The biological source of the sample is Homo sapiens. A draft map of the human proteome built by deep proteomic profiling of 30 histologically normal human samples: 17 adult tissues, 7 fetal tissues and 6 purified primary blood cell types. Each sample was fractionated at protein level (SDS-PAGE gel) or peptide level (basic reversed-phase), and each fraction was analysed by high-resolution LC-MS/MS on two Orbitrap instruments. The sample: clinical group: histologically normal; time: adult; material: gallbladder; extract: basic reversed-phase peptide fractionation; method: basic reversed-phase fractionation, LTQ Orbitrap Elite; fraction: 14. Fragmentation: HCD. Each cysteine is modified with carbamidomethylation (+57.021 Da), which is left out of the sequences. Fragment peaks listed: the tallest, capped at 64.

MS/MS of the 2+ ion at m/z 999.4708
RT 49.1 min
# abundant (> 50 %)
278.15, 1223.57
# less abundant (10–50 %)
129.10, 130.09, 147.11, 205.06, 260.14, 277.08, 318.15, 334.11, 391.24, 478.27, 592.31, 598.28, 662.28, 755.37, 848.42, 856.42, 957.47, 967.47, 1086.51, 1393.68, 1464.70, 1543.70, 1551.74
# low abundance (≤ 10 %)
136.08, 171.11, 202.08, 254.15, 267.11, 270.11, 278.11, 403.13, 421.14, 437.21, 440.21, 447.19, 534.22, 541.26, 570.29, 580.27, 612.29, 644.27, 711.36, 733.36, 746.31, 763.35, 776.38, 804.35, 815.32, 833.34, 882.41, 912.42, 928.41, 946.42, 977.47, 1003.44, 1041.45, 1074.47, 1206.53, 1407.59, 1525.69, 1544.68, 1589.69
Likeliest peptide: IGM(ox)ESAGIHETTYNSIMK
Match probability: 0.99
Modified residues: oxidation on M3 | Calculated monoisotopic mass: 1996.9234 Da | Precursor mass error: +1.8 ppm | Share of listed intensity explained: 85% | Backbone bonds with an ion: 16 of 17 | Observed mass: 1996.927 Da | Order not shown by the fragments: I1-G2
Fragment assignments: 147.11: y1 | 278.15: y2 | 391.24: y3 | 478.27: y4 | 592.31: y5 | 755.37: y6 | 856.42: y7 | 957.47: y8 | 1086.51: y9 | 1223.57: y10 | 612.29: y10 2+ | 1393.68: y12 | 1464.70: y13 | 1551.74: y14 | 776.38: y14 2+ | 171.11: b2 | 318.15: b3 | 447.19: b4 | 534.22: b5 | 662.28: b7 | 912.42: b9 | 1041.45: b10 | 804.35: b15 2+ | 129.10: y1-H2O | 130.09: y1-NH3 | 260.14: y2-H2O | 1206.53: y10-NH3 | 254.15: b3-CH4SO | 541.26: b6-CH4SO | 598.28: b7-CH4SO | 644.27: b7-H2O | 711.36: b8-CH4SO | 848.42: b9-CH4SO | 977.47: b10-CH4SO | 1543.70: b15-CH4SO | 1589.69: b15-H2O | 967.47: parent-CH4SO 2+ | 202.08: internal NS | 205.06: internal GM(ox) | 267.11: internal HE | 277.08: internal M(ox)E | 278.11: internal YN | 334.11: internal GM(ox)E | 421.14: internal GM(ox)ES | 437.21: internal GIHE | 136.08: immonium Y